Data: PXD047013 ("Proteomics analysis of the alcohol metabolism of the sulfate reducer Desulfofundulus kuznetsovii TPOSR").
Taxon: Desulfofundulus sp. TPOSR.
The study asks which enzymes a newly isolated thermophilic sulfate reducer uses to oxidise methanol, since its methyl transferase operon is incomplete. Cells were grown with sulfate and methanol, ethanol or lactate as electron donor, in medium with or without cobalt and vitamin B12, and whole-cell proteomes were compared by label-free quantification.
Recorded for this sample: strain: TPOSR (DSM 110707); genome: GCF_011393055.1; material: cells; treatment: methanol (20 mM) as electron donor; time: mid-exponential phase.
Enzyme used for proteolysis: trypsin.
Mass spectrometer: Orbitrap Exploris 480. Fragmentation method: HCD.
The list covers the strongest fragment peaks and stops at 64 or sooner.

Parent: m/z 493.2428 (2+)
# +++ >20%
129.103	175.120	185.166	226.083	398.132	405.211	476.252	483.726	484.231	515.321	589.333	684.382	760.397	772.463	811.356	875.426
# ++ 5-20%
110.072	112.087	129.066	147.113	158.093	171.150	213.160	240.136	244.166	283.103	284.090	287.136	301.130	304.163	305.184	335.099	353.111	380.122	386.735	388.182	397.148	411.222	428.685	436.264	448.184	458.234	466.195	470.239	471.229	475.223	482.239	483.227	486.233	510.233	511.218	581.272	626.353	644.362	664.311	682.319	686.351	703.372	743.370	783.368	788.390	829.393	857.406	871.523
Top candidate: [-17.0265]-QNGNLATER
Reliability: very high, 99%
Chemical formula: C39H64N14O16
Error: +8.7 ppm
Share of listed intensity explained: 52%
Protein match: Putative adenylylsulfate reductase-associated electron transfer protein QmoB (SAMN02745219_03060, A0A1M6L585)
Protein positions: 232-240
Neutral mass: 984.471 Da
Explained peaks:
112.087 → R-NH3 immonium
158.093 → y1-NH3
175.120 → y1
226.083 → b2
283.103 → b3
287.136 → y2-NH3
304.163 → y2
380.122 → b4-NH3
388.182 → y3-NH3
397.148 → b4
405.211 → y3
458.234 → y4-H2O
476.252 → y4
482.239 → a5
484.231 → p-H2O++
510.233 → b5
581.272 → b6
589.333 → y5
664.311 → b7-H2O
682.319 → b7
686.351 → y6-NH3
703.372 → y6
743.370 → y7-NH3
760.397 → y7
783.368 → a8
811.356 → b8
857.406 → y8-NH3